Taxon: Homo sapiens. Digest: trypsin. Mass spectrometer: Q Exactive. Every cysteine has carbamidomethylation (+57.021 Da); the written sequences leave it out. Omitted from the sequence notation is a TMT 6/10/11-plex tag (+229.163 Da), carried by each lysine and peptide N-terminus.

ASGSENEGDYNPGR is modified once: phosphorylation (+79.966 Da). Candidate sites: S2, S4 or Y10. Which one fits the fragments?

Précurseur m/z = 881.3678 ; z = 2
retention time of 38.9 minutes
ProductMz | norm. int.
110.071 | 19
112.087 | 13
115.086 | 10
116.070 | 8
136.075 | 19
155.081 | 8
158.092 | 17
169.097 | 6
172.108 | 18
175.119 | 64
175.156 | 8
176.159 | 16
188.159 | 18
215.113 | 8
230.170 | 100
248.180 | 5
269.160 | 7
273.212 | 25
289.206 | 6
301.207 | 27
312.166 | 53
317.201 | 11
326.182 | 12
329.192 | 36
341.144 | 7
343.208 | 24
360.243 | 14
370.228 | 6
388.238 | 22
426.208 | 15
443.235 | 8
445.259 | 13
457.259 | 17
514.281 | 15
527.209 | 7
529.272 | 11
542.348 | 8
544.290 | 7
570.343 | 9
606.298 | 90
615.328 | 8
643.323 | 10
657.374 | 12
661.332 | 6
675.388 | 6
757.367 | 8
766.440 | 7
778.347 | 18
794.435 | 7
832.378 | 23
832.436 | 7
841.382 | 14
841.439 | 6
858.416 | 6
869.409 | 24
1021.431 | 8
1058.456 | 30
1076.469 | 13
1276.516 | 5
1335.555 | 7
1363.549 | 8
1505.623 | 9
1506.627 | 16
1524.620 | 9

The evidence from b2 at 388.238 and b3 at 445.259 fits S4 and not S2. A modification at S4 accounts for y5 at 606.298, y7 at 778.347 and y9 at 1021.431, whereas one at Y10 does not. It sits on S4: ASGS(+79.97)ENEGDYNPGR.

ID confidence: secure, 99%
Ions assigned: 112.087 [imm R-NH3], 136.075 [imm Y], 155.081 [int. PG], 158.092 [y1-NH3], 175.119 [y1], 215.113 [y2-NH3], 230.170 [tag ion], 273.212 [a1], 301.207 [b1], 312.166 [y3-NH3], 329.192 [y3], 360.243 [a2], 370.228 [b2-H2O], 388.238 [b2], 426.208 [y4-NH3], 443.235 [y4], 445.259 [b3], 514.281 [b4-H3PO4], 606.298 [y5], 643.323 [b5-H3PO4], 757.367 [b6-H3PO4], 778.347 [y7], 832.378 [p-H3PO4++], 1021.431 [y9], 1058.456 [b9-H3PO4], 1276.516 [y12-H3PO4], 1335.555 [b11-H3PO4], 1363.549 [y13-H3PO4]